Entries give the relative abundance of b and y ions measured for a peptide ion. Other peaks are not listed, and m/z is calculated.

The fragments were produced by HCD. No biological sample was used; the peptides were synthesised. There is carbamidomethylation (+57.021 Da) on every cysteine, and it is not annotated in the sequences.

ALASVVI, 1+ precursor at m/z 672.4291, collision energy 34
185.13 100 b2
231.17 41 y2
256.17 65 b3
343.20 69 b4
442.27 50 b5
541.33 9 b6

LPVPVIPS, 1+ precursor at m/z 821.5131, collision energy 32
203.10 28 y2
211.14 20 b2
310.21 100 b3
316.19 14 y3
407.27 13 b4
506.33 45 b5
512.31 22 y5
619.42 39 b6

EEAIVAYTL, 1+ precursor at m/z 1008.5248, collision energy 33
132.10 2 y1
233.15 10 y2
259.09 26 b2
330.13 100 b3
443.21 35 b4
542.28 14 b5
613.32 7 b6

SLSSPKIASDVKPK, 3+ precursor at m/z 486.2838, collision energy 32
147.11 7 y1
201.12 48 b2
236.17 4 y4(2+)
244.17 83 y2
288.16 5 b3
293.68 1 y5(2+)
337.20 5 y6(2+)
372.26 12 y3
372.72 2 y7(2+)
471.33 25 y4
493.31 9 y9(2+)
541.83 76 y10(2+)
585.35 22 y11(2+)
586.36 12 y5
600.34 4 b6
628.86 100 y12(2+)
673.39 22 y6
685.41 5 y13(2+)
713.42 6 b7
744.43 38 y7
784.46 2 b8
857.51 32 y8
985.60 5 y9
1082.66 4 y10